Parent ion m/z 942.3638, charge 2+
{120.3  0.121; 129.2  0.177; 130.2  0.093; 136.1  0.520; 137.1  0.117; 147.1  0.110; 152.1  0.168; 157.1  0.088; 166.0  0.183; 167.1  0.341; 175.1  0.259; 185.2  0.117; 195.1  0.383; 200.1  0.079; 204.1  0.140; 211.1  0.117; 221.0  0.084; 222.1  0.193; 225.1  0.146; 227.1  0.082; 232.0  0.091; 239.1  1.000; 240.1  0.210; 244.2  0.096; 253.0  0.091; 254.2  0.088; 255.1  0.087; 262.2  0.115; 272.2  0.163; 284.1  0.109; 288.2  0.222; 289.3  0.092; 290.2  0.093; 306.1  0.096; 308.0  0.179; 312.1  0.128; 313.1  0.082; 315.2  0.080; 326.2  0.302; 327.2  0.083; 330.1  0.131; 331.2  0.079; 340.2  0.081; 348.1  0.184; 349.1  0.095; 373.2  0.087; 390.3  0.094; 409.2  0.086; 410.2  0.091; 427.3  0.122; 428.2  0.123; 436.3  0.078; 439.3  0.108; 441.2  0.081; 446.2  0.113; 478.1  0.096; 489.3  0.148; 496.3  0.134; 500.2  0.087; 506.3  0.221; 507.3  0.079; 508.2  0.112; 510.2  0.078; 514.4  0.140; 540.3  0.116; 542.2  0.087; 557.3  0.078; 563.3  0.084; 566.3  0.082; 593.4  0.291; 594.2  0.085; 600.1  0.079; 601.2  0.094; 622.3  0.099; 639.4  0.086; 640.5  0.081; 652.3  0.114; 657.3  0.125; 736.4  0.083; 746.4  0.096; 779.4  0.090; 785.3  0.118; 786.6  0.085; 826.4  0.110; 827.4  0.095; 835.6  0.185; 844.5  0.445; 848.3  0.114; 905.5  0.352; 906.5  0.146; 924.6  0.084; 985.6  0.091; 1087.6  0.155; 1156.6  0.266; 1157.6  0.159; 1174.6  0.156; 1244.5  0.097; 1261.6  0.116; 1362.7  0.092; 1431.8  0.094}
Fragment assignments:
- y1 +R, 175.1
- y2 +S, 262.2
- y4 +PF, 506.3
- y5 +S, 593.4
- y7 +GE, 779.4
- b2 +TH, 239.1
- b3 +S, 326.2
- b4 +T, 427.3
- b5 +S, 514.4
- b6 +S, 601.2
- y2-H2O, 244.2
- y4-NH3, 489.3
- y9-H3PO4, 905.5
- y10-H3PO4 2+, 510.2
- b5-H2O, 496.3
- a2, 211.1
- b4-H2O or y3, 409.2
- immonium F, 120.3
- y4 13C, 507.3
- y5 13C, 594.2
- y9-H3PO4 13C, 906.5
First choice: THSTSSS[Phospho]IGS[Phospho]GESPFSR
Certainty: very weak
Not ruled out: THSTS[Phospho]SSIGS[Phospho]GESPFSR - very weak; THSTSSS[Phospho]IGSGES[Phospho]PFSR - very weak; THSTSS[Phospho]SIGS[Phospho]GESPFSR - very weak
Same sequence; the site is what is uncertain.
Neutral mass: 1882.713 Da

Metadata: Organism: Mus musculus. MS instrument: Orbitrap Fusion Lumos. Fragments were measured at unit resolution, so match them within 0.5 m/z.